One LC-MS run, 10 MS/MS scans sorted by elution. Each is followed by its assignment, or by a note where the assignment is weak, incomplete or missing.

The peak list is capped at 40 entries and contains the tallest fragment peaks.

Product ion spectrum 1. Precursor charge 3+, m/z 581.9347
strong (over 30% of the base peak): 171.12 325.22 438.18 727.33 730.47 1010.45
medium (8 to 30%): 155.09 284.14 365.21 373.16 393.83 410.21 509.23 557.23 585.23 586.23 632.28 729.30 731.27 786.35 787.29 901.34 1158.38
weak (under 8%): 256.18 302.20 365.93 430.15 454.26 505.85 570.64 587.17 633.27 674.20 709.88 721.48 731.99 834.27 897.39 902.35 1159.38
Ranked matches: unassigned

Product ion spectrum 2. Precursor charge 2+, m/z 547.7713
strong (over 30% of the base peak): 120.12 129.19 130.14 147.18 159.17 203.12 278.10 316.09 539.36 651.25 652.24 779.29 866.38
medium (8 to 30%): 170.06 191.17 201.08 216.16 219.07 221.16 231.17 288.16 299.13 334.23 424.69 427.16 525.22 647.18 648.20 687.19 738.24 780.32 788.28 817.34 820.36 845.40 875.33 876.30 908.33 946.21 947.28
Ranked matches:
  WEKPFEMK: very likely, 90%
Chemical formula: C52H75N11O13S
Identified fragments: 120.12 imm. F; 147.18 y1; 278.10 y2; 288.16 a2; 316.09 b2; 427.16 b3-NH3; 651.25 y5; 652.24 y5 iso1; 779.29 y6; 780.32 y6 iso1; 817.34 b6; 908.33 y7

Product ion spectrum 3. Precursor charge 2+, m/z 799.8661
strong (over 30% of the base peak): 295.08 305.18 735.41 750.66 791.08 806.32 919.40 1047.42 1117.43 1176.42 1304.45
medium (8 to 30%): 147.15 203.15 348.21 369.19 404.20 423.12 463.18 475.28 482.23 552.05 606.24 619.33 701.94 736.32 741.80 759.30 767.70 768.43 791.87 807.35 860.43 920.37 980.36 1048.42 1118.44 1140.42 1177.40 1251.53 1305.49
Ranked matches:
  M(ox)M(ox)QEQLAEMAVSAK: near certain, 99%
Chemical formula: C64H111N17O24S3
Identified fragments: 147.15 y1; 295.08 b2; 305.18 y3; 404.20 y4; 423.12 b3; 475.28 y5; 552.05 b4; 606.24 y6; 735.41 y7; 736.32 y7 iso1; 791.08 precursor-H2O^2; 806.32 y8; 807.35 y8 iso1; 919.40 y9; 920.37 y9 iso1; 1047.42 y10; 1048.42 y10 iso1; 1176.42 y11; 1304.45 y12; 1305.49 y12 iso1

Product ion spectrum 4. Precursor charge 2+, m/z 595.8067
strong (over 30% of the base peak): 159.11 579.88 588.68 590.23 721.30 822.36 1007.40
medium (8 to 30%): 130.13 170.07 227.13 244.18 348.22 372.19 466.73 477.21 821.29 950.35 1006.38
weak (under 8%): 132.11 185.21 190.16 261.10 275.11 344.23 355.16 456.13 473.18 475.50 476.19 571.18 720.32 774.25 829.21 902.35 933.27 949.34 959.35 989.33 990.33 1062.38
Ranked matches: unknown

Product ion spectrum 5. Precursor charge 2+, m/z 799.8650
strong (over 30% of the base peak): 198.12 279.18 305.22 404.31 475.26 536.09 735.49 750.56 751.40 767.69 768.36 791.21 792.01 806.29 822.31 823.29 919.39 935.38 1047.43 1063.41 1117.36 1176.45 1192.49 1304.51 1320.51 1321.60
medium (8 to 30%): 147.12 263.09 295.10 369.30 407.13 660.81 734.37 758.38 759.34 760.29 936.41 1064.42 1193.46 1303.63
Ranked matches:
  MM(ox)QEQLAEM(ox)AVSAK: likely, 80%
  M(ox)MQEQLAEM(ox)AVSAK: long shot, 15%
The peaks do not settle the modification site.
Identified fragments, taking the likeliest candidate: 147.12 y1; 279.18 b2; 305.22 y3; 404.31 y4; 407.13 b3; 475.26 y5; 536.09 b4; 660.81 y12^2; 734.37 y13^2 or y7-NH3; 751.40 y7; 822.31 y8; 823.29 y8 iso1; 935.38 y9; 936.41 y9 iso1; 1063.41 y10; 1064.42 y10 iso1; 1192.49 y11; 1193.46 y11 iso1; 1303.63 y12-NH3; 1320.51 y12; 1321.60 y12 iso1

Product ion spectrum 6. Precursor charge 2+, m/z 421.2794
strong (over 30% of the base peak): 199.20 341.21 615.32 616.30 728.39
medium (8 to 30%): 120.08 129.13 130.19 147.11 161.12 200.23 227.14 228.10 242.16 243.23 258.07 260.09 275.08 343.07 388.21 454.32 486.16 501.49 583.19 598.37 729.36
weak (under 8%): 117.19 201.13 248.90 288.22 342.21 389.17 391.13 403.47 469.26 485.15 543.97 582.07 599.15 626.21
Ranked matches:
  LLNLLQK: very likely, 95%
Chemical formula: C39H72N10O10
Identified fragments: 129.13 y1-H2O; 147.11 y1; 199.20 a2; 227.14 b2; 258.07 y2-NH3; 275.08 y2; 341.21 b3; 388.21 y3; 389.17 y3 iso1; 454.32 b4; 598.37 y5-NH3; 615.32 y5; 616.30 y5 iso1; 728.39 y6; 729.36 y6 iso1

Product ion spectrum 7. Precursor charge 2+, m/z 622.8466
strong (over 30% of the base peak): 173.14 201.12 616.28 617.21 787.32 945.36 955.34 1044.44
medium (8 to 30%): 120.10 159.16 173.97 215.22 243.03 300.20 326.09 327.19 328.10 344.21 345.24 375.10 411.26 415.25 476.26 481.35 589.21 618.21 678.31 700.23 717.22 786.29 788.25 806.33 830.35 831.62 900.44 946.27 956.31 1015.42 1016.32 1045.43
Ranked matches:
  SLVDLQLTNNK: near certain, 98%
Chemical formula: C53H93N15O19
Identified fragments: 173.14 a2; 201.12 b2; 243.03 y2-H2O; 300.20 b3; 375.10 y3; 415.25 b4; 476.26 y4; 589.21 y5; 700.23 y6-NH3; 717.22 y6; 830.35 y7; 945.36 y8; 946.27 y8 iso1; 1044.44 y9; 1045.43 y9 iso1

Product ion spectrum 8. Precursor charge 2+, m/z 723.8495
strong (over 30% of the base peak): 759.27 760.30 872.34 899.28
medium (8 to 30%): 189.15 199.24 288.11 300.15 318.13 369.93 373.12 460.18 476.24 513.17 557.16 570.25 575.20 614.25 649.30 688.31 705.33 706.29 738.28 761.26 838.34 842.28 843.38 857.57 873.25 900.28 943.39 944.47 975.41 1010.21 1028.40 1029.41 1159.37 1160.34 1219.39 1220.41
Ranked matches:
  TTDWALPSDVGER: likely, 75%
  none of these: long shot, 25%
Identified fragments: 300.15 b3-H2O; 318.13 b3; 460.18 y4; 476.24 a4; 557.16 b5-H2O or y5-H2O; 575.20 b5 or y5; 688.31 b6; 759.27 y7; 760.30 y7 iso1; 872.34 y8; 873.25 y8 iso1; 943.39 y9; 944.47 y9 iso1

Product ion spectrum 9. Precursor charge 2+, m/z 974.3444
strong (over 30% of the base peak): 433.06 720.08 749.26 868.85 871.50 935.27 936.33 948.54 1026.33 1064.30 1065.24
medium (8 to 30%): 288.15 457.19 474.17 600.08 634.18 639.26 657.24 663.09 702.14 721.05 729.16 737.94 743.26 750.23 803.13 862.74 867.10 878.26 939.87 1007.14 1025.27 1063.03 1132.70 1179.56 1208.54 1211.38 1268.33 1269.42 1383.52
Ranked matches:
  C(cam)EC(cam)DDGFEGEDC(cam)GELR: near certain, 99%
Chemical formula: C74H110N22O34S3
Identified fragments: 288.15 y2; 457.19 y4-NH3; 474.17 y4; 634.18 y5; 749.26 y6; 867.10 b7-NH3; 878.26 y7; 935.27 y8; 936.33 y8 iso1; 1064.30 y9; 1065.24 y9 iso1; 1211.38 y10; 1268.33 y11; 1269.42 y11 iso1; 1383.52 y12

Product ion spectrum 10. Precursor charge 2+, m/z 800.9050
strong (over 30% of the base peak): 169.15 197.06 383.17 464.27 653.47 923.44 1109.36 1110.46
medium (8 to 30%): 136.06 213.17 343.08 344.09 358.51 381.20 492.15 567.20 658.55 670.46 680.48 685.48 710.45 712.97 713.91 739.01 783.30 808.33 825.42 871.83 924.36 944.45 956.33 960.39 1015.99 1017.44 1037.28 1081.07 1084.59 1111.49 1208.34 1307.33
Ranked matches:
  (pyro)-QLAPVWDQLGEAYK: near certain, 98%
Chemical formula: C75H109N17O22
Identified fragments: 136.06 imm. Y; 197.06 a2; 381.20 y3; 464.27 a5; 492.15 b5; 567.20 y5; 653.47 y11^2; 680.48 y6; 808.33 y7; 923.44 y8; 924.36 y8 iso1; 1017.44 b9-NH3; 1109.36 y9; 1110.46 y9 iso1; 1208.34 y10

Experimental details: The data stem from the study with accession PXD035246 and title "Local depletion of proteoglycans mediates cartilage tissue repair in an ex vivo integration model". Taxonomy: Sus scrofa domesticus. Porcine articular cartilage explants were injured (cut) or left uninjured and cultured to study how damaged cartilage surfaces integrate. Newly synthesized proteins were labelled by pulsed SILAC (heavy arginine and lysine for 7 days after a light pre-culture) and the integration tissue was analysed by proteomics. Conditions of this sample: material: articular cartilage explant; medium: SILAC DMEM with 10% dialyzed FBS, heavy arginine and lysine. Protease: trypsin. Instrument and fragmentation method: Orbitrap Fusion Lumos, HCD. Low-resolution MS/MS; allow 0.5 m/z on fragment masses.